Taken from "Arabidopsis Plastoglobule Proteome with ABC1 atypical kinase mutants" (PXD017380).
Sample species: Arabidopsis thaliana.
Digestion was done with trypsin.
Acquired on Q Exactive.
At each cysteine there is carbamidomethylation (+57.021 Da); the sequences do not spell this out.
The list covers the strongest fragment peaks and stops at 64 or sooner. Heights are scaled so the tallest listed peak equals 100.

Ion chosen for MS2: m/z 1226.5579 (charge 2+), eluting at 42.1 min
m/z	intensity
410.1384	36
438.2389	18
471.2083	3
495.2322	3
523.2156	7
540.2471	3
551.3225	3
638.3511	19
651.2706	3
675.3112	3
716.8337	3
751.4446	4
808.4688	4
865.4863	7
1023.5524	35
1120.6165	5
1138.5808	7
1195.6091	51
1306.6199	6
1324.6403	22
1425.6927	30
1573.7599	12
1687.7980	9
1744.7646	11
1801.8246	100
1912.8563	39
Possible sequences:
#1 DFM[Oxidation]IQGGDFTEGN[Deamidated]GTGGISIYGAK | 0.99
Molecular formula: C106H158N26O39S
Calculated monoisotopic mass: 2451.0900 Da
Mass error: +4.6 ppm
Bond coverage: 15 of 23
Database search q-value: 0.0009
Measured neutral mass: 2451.101 Da
Fragment annotation: {"1801.8246": "y19", "1195.6091": "y13", "1912.8563": "y20-NH3", "410.1384": "b3", "1023.5524": "y11", "1425.6927": "y15", "1324.6403": "y14", "638.3511": "y6", "438.2389": "y4", "1687.7980": "y17", "1138.5808": "y12", "523.2156": "b4", "865.4863": "y9", "1306.6199": "y14-H2O", "808.4688": "y8", "751.4446": "y7", "651.2706": "b5", "495.2322": "a4", "551.3225": "y5"}